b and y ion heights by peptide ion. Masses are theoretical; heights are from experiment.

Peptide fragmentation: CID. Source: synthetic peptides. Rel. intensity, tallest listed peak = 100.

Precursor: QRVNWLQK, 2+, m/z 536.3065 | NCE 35
275.171 16 y2
285.167 6 b2
342.682 6 b5++
344.692 2 y5++
384.235 4 b3
388.255 14 y3
399.224 6 b6++
463.254 16 b7++
472.277 12 y7++
498.278 24 b4
574.335 6 y4
684.358 42 b5
688.378 6 y5
787.446 12 y6
797.442 100 b6
925.500 76 b7
943.547 10 y7

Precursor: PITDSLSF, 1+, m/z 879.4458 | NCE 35
312.192 19 b3
366.202 1 y3
427.219 100 b4
453.234 2 y4
514.251 47 b5
568.261 3 y5
627.335 79 b6
669.309 24 y6
714.367 82 b7
782.393 1 y7

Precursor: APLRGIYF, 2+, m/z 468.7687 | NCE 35
166.086 43 y1
169.097 3 b2
219.645 1 b4++
282.181 1 b3
304.698 4 b6++
328.182 1 y5++
329.150 72 y2
384.724 2 y6++
386.229 60 b7++
433.250 57 y7++
438.282 12 b4
442.234 12 y3
495.304 2 b5
499.255 2 y4
608.388 92 b6
655.356 5 y5
768.440 13 y6
771.451 100 b7
865.493 2 y7

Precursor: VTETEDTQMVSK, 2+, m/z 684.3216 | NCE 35
201.123 3 b2
234.145 23 y2
330.166 5 b3
333.213 11 y3
431.214 9 b4
464.254 19 y4
519.742 3 y9++
560.256 14 b5
584.264 17 y10++
592.312 10 y5
634.787 17 y11++
675.283 100 b6
693.360 13 y6
776.331 4 b7
808.387 44 y7
904.389 12 b8
937.430 29 y8
1035.430 10 b9
1038.477 44 y9
1134.498 32 b10
1167.520 32 y10
1221.530 3 b11
1268.568 2 y11